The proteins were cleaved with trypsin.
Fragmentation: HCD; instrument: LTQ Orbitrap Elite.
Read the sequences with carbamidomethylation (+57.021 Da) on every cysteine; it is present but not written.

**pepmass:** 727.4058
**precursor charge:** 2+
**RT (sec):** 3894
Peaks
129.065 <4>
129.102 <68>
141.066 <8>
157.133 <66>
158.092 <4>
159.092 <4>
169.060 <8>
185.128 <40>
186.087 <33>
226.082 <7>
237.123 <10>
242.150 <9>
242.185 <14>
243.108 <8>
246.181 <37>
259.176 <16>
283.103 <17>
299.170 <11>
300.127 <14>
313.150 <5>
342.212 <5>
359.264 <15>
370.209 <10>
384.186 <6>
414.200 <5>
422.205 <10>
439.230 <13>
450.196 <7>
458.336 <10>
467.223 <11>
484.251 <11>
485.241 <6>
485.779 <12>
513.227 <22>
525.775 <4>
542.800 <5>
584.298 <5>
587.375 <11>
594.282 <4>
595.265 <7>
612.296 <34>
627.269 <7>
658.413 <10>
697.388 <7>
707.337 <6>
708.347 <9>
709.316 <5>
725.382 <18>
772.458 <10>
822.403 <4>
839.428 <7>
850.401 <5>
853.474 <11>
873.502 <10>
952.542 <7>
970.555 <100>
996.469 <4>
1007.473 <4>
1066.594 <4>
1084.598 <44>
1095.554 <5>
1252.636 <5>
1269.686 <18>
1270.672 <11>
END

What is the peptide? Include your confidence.
1. ALGQNPTNAEVLKV (high, 99%)

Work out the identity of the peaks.
246.181 [y2] | 359.264 [y3] | 458.336 [y4] | 587.375 [y5] | 658.413 [y6] | 772.458 [y7] | 873.502 [y8] | 970.555 [y9] | 485.779 [y9++] | 1084.598 [y10] | 542.800 [y10++] | 1269.686 [y12] | 185.128 [b2] | 242.150 [b3] | 370.209 [b4] | 484.251 [b5] | 996.469 [b10] | 952.542 [y9-H2O] | 1066.594 [y10-H2O] | 467.223 [b5-NH3] | 850.401 [b9-NH3] | 157.133 [a2] | 342.212 [a4] | 158.092 [GQ-CO internal] | 186.087 [GQ internal] | 242.185 [LK internal] | 243.108 [QN internal] | 299.170 [LGQ internal] | 300.127 [GQN internal] | 313.150 [NPT internal] | 384.186 [PTNA internal] | 414.200 [NAEV internal] | 513.227 [PTNAE internal] | 612.296 [PTNAEV internal]

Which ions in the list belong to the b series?
b2, b3, b4, b5 and b10.